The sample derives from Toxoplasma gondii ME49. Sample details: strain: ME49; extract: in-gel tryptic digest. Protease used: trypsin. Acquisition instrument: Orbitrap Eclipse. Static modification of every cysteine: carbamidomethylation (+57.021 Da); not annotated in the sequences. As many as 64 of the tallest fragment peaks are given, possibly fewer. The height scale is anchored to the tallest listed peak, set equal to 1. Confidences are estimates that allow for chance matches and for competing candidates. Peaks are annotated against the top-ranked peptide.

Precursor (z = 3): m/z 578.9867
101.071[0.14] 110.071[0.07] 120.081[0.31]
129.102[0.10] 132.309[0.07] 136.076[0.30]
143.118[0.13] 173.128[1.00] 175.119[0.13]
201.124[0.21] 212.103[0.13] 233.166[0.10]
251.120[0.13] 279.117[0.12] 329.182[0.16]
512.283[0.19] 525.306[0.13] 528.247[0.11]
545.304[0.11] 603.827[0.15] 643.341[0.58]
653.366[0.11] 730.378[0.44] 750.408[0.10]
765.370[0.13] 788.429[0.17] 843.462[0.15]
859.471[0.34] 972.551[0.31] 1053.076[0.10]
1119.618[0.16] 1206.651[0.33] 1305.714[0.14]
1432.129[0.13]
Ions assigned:
imm Q	101.071
imm H	110.071
imm F	120.081
y1-H2O	129.102
imm Y	136.076
a2	173.128
b2	201.124
b3	329.182
y4	512.283
y14+++	545.304
y10++	603.827
y11++	653.366
y6	788.429
y7	859.471
y8	972.551
y9	1119.618
y10	1206.651
y11	1305.714
First choice: TVQTVSFLAYLHEVK
Estimated probability: 99%
Close rivals: n/a
Theoretical neutral mass: 1733.9352 Da
Intensity explained: 62%
Bonds covered: 10 of 14
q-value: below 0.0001
Neutral mass: 1733.938 Da